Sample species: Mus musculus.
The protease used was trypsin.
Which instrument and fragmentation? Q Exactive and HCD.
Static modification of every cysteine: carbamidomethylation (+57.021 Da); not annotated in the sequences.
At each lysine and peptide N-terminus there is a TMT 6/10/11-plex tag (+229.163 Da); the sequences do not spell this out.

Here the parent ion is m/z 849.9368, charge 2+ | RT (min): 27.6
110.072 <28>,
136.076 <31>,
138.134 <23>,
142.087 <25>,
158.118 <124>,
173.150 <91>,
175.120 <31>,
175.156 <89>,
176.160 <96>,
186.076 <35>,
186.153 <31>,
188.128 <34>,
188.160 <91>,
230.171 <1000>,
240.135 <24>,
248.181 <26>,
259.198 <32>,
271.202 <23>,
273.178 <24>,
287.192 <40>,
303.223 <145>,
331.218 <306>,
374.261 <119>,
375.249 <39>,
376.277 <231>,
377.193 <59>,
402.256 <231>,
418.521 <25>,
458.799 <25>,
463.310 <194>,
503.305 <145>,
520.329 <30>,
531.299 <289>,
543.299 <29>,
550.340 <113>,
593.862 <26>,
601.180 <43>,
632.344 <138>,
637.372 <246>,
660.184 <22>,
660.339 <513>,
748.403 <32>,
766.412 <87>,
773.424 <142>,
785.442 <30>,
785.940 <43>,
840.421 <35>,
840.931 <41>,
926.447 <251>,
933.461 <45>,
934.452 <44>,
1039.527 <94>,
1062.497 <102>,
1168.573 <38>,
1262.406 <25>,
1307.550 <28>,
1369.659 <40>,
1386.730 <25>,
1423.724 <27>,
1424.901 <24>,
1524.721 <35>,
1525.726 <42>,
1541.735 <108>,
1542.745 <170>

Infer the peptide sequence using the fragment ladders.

With m/z 849.9368 and charge 2+, the precursor has a neutral mass of 1697.859 Da.

Series: y; read from: C-terminus; start: water plus a proton (19.018):
y1 376.277: +357.259 = K(+229.16)
y2 463.310: +87.033 = S
y3 550.340: +87.030 = S
y4 637.372: +87.032 = S
y5 766.412: +129.040 = E
y6 926.447: +160.035 = C(+57.02)
y7 1039.527: +113.080 = L/I
y8 1168.573: +129.046 = E
Intact peptide (MH+) less the final y ion: 530.29 = unidentified residues

b ladder, read from the N-terminal end, beginning with a proton (1.007):
b1 331.218: +330.211 = T with the terminal +229.16
b2 402.256: +71.038 = A
b3 531.299: +129.043 = E
b4 660.339: +129.040 = E
b5 773.424: +113.085 = L/I
b6 933.461: +160.037 = C(+57.02)
b7 1062.497: +129.036 = E

Calculated mass 1697.855 Da; matched peptide TAEEICESSSK. Caveat: nothing in these steps tells L from I.

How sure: 99%
Annotated peaks: intact tag 230.171 | b4 660.339 | b1 331.218 | b3 531.299 | y6 926.447 | y4 637.372 | b2 402.256 | y1 376.277 | y2 463.310 | a1 303.223 | a3 503.305 | b5 773.424 | a4 632.344 | a2 374.261 | y3 550.340 | b7 1062.497 | y7 1039.527 | y5 766.412 | b6 933.461 | parent-H2O++ 840.931 | y8 1168.573 | y5-H2O 748.403